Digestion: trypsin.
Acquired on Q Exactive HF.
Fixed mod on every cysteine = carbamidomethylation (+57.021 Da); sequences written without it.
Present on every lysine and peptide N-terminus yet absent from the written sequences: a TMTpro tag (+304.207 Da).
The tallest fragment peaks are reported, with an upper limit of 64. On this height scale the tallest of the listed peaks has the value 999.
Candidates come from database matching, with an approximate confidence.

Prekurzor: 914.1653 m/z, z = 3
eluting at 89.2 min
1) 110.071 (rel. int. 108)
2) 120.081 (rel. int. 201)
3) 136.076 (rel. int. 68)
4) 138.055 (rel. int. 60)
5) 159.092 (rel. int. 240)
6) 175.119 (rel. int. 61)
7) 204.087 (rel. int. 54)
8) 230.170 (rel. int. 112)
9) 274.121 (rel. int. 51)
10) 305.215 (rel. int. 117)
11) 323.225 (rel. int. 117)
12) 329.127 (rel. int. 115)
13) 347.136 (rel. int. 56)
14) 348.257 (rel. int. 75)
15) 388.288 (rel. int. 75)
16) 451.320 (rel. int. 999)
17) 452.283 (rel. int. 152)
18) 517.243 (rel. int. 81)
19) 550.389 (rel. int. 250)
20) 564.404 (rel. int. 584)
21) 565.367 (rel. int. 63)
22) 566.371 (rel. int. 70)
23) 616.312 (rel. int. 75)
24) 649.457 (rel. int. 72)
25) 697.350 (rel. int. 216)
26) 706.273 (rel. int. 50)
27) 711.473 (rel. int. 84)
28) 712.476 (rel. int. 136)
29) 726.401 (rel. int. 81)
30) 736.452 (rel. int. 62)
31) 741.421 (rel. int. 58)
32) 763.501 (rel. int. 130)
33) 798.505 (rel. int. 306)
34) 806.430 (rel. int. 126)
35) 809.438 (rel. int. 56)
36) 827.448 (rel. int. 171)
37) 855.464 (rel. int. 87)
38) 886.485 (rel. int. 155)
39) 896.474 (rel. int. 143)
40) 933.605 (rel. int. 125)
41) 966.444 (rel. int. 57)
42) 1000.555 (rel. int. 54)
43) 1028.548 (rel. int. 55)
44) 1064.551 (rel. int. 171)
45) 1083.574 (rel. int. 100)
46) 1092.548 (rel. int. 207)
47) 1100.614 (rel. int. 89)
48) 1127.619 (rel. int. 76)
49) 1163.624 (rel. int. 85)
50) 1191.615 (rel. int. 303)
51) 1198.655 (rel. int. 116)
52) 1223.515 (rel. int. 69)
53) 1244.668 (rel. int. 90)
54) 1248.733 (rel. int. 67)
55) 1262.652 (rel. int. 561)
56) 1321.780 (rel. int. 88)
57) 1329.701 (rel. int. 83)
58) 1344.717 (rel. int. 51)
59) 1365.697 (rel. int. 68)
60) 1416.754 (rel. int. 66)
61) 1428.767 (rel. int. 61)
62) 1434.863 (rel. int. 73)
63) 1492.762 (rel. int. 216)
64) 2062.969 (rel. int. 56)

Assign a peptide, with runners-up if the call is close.
YM[+15.9949]HSGPVVAMVWEGLNVVK - very high, 99%

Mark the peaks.
imm H = 110.071 | imm Y = 136.076 | imm W = 159.092 | whole tag = 305.215 | y1 = 451.320 | y2 = 550.389 | y3 = 649.457 | b10^2 = 697.350 | y4 = 763.501 | y6 = 933.605 | b7-CH4SO = 1028.548 | a7 = 1064.551 | b7 = 1092.548 | b8-CH4SO = 1127.619 | a8 = 1163.624 | b8 = 1191.615 | b9-CH4SO = 1198.655 | y8 = 1248.733 | b9 = 1262.652 | b10-CH4SO = 1329.701 | b11-CH4SO = 1428.767 | b11 = 1492.762

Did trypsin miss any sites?
It has none.

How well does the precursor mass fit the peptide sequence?
The m/z calculates to 914.1652, so the error is +0.1 ppm.